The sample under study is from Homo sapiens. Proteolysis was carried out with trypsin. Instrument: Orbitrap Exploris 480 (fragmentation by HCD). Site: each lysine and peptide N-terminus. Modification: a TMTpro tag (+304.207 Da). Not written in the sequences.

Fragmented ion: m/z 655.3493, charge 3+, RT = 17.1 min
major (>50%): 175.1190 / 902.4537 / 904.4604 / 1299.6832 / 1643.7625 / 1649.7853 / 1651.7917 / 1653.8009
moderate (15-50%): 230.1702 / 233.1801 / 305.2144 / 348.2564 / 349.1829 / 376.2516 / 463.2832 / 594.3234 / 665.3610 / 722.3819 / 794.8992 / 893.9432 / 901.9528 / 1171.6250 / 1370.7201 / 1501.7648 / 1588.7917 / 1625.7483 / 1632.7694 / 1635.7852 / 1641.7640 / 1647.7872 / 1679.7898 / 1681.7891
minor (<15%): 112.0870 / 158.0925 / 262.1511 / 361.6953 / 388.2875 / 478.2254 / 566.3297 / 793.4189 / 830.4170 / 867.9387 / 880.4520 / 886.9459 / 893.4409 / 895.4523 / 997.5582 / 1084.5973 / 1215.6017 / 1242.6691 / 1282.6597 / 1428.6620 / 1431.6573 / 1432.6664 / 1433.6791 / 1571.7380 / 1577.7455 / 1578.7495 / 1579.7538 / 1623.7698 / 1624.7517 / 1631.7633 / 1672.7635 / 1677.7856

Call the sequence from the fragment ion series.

A neutral mass of 1963.026 Da follows from the precursor at m/z 655.3493 with charge 3+.

y-ion series, C-terminus onward, starting at 19.018 (water plus a proton):
y1 175.1190: +156.1012 = R
y2 262.1511: +87.0321 = S
y3 349.1829: +87.0318 = S
y4 478.2254: +129.0425 = E
y6 997.5582: +519.3328 = a gap that could be K(+304.21) + S
y7 1084.5973: +87.0391 = S
y8 1171.6250: +87.0277 = S
y9 1242.6691: +71.0441 = A
y10 1299.6832: +57.0141 = G
y11 1370.7201: +71.0369 = A
y12 1501.7648: +131.0447 = M
y13 1588.7917: +87.0269 = S
Gap from the last y ion to MH+: 375.24 = A with the terminal +304.21

b fragments, read from the N-terminus, starting with one proton (1.007):
b1 376.2516: +375.2443 = A with the terminal +304.21
b2 463.2832: +87.0316 = S
b3 594.3234: +131.0402 = M
b4 665.3610: +71.0376 = A
b5 722.3819: +57.0209 = G
b6 793.4189: +71.0370 = A
b7 880.4520: +87.0331 = S

Reading, N- to C-terminus: ASMAGASS[gap 519.3328]ESSR (unresolved stretches are given as masses).

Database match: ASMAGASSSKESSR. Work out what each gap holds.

519.3328 Da is SK[+304.2071], whose residues add up to 519.334.
Calculated mass 1963.029 Da; observed 1963.026 Da.

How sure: almost certain, 99%
Peak annotations:
175.1190  y1
262.1511  y2
349.1829  y3
478.2254  y4
997.5582  y6
1084.5973  y7
1171.6250  y8
1242.6691  y9
1299.6832  y10
1370.7201  y11
1501.7648  y12
1588.7917  y13
794.8992  y13 2+
376.2516  b1
463.2832  b2
594.3234  b3
665.3610  b4
722.3819  b5
793.4189  b6
880.4520  b7
158.0925  y1-NH3
1282.6597  y10-NH3
886.9459  b13-NH3 2+
348.2564  a1
566.3297  a3
112.0870  Imm-R-NH3
305.2144  tag ion